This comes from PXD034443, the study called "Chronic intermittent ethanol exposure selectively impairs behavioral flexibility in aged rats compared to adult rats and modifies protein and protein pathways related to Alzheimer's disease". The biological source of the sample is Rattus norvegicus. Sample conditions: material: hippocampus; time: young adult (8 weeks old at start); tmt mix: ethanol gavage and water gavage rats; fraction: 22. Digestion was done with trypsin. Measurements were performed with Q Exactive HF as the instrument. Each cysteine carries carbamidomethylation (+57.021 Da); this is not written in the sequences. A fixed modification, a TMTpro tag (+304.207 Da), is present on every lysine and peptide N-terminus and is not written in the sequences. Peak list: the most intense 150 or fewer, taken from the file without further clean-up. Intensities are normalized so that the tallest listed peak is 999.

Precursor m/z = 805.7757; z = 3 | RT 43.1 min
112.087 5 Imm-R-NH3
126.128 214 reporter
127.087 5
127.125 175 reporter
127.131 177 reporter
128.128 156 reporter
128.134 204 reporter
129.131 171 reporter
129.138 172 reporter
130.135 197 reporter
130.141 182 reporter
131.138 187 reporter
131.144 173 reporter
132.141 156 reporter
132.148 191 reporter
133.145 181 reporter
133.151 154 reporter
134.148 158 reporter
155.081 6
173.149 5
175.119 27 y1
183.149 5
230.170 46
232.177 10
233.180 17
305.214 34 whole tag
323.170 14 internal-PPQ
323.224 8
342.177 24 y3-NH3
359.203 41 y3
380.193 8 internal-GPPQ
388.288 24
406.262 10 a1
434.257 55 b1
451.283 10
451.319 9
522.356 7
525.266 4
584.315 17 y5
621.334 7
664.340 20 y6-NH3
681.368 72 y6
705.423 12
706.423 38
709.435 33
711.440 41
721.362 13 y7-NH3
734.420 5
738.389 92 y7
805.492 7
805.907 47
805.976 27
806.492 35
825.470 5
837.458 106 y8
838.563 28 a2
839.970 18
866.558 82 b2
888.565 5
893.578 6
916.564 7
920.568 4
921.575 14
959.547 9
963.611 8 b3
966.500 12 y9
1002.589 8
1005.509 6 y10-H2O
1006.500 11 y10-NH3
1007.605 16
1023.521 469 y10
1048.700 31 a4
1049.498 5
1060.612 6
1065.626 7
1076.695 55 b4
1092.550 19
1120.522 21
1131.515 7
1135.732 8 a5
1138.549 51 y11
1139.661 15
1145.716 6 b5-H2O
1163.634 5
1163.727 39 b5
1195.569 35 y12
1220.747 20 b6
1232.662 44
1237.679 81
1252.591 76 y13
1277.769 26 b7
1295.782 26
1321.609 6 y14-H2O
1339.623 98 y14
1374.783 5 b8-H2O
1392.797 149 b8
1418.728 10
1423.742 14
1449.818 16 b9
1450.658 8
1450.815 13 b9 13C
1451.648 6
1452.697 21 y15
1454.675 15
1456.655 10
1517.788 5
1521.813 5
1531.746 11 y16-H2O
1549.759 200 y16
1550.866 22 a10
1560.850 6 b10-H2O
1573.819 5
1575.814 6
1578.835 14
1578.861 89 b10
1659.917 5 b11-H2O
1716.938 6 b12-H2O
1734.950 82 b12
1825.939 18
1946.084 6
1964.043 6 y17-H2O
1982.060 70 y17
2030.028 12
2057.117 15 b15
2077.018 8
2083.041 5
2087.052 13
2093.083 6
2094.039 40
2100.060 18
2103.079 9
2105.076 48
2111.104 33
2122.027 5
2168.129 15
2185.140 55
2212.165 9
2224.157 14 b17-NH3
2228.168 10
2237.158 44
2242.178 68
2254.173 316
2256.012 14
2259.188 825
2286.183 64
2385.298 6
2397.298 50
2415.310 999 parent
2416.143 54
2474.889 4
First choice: EKPLSGGDGEVGPPQPSR (confidence 0.99)
Chemical formula: C92[13C]14H173N25[15N]4O34 | Theoretical neutral mass: 2414.3051 Da | Precursor mass error: +0.1 ppm | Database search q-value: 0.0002 | Protein's organism: Rattus norvegicus | Neutral mass: 2414.305 Da